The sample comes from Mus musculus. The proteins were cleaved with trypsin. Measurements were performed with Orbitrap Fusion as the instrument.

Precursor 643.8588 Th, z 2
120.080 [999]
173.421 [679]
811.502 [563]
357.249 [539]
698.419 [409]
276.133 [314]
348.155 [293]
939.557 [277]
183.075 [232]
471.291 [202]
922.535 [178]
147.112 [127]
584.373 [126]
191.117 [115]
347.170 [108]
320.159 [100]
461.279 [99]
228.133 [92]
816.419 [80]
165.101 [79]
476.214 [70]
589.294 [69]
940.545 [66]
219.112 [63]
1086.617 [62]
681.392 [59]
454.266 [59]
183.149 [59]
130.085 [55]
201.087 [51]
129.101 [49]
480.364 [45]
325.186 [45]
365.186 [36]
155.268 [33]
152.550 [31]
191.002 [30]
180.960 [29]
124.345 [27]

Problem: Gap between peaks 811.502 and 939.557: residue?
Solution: gap=128.055; residue=glutamine (Q); residue mass=128.059

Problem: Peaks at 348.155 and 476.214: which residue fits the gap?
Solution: For a gap of 128.059, the match is glutamine (Q), with residue mass 128.059.

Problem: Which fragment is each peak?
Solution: y1 = 147.11; y3 = 357.25; y4 = 471.29; y5 = 584.37; y6 = 698.42; y7 = 811.50; y8 = 939.56; y9 = 1086.62; b2 = 201.09; b3 = 348.16; b4 = 476.21; b5 = 589.29; b7 = 816.42; y1-H2O = 129.10; y1-NH3 = 130.09; y4-NH3 = 454.27; y6-NH3 = 681.39; y8-NH3 = 922.54; b2-H2O = 183.08; a3 = 320.16; int. AF-CO = 191.12; int. AF = 219.11; int. IN = 228.13; int. FQ = 276.13; int. LNP = 325.19; int. AFQ = 347.17; imm. F = 120.08

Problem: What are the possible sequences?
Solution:
1. (ac)-SAFQINLNPLK (high, 99%)

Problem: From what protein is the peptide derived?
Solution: Synaptophysin-like protein 1 (Sypl1, O09117), residues 20 to 30.